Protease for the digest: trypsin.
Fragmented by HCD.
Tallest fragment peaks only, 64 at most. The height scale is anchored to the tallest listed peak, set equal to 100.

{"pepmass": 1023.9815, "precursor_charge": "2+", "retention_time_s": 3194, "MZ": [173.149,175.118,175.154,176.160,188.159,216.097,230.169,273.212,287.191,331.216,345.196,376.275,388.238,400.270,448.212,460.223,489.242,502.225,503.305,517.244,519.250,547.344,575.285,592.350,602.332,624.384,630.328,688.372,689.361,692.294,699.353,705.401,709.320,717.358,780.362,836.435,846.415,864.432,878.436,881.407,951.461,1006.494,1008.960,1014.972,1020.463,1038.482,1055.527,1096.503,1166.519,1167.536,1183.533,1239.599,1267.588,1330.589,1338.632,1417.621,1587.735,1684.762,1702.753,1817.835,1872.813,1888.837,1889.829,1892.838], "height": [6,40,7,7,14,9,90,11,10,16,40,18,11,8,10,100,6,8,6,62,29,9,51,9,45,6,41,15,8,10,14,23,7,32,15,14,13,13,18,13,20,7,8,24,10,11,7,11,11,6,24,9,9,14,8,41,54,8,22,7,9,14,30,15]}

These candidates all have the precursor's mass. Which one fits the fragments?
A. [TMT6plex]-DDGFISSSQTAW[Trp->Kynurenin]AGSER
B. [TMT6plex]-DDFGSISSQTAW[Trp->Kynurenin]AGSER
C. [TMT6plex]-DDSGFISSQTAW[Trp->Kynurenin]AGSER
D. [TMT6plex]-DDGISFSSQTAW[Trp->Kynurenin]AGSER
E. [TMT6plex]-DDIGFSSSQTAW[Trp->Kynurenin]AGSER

D fits best.

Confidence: probable
Identified fragments:
mz,ion
175.118,y1
216.097,internal SQ
230.169,whole tag
345.196,b1
448.212,y4
460.223,b2
489.242,a3
502.225,y5-NH3
517.244,b3
519.250,y5
602.332,a4
630.328,b4
689.361,a5
692.294,y6-NH3
699.353,b5-H2O
709.320,y6
717.358,b5
780.362,y7
836.435,a6
846.415,b6-H2O
864.432,b6
881.407,y8
951.461,b7
1014.972,prec-H2O++
1038.482,b8
1096.503,y10
1166.519,y11-NH3
1183.533,y11
1239.599,a10
1267.588,b10
1330.589,y12
1338.632,b11
1417.621,y13
1587.735,y15
1684.762,y16-H2O
1702.753,y16
1872.813,b16